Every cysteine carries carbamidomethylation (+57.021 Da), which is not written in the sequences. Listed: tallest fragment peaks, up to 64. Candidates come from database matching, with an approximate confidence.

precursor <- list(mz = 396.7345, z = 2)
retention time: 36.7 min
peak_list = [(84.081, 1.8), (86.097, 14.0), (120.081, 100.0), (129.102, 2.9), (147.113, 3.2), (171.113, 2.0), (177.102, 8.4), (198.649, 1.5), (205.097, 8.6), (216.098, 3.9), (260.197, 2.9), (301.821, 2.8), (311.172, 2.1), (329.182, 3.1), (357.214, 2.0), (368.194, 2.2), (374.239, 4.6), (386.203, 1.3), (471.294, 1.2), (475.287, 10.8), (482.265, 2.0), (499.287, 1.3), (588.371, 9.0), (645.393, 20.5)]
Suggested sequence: FGLTNLK (high, 99%)
Chemical formula: C37H61N9O10 | Mass error: +0.4 ppm | From protein: BTB domain-containing protein (SMACR_08814, A0A8S8ZJ08) | Residues: 176-182 | Organism: Sordaria macrospora | Precursor neutral mass: 791.454 Da | Order not shown by the fragments: none
What each peak is: K-NH3 immonium at 84.081 | L/I immonium at 86.097 | F immonium at 120.081 | y1-H2O+ at 129.102 | y1+ at 147.113 | GL internal at 171.113 | a2+ at 177.102 | b2+ at 205.097 | TN internal at 216.098 | y2+ at 260.197 | LTN-H2O internal at 311.172 | LTN internal at 329.182 | y3-NH3+ at 357.214 | y3+ at 374.239 | GLTN internal at 386.203 | y4+ at 475.287 | y5+ at 588.371 | y6+ at 645.393

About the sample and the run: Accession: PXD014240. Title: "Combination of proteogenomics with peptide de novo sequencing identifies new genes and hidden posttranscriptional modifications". Species sampled: Sordaria macrospora. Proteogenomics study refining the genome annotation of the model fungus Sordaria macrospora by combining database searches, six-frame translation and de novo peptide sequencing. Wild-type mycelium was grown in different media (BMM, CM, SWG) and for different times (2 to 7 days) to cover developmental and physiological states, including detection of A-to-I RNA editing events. Sample details: strain: R19027 (wild type); genotype: wild type; genome: PRJNA391581; material: mycelium; time: 7 days; medium: BMM liquid medium; method: trypsin digestion, pH 8. Proteins were digested with trypsin.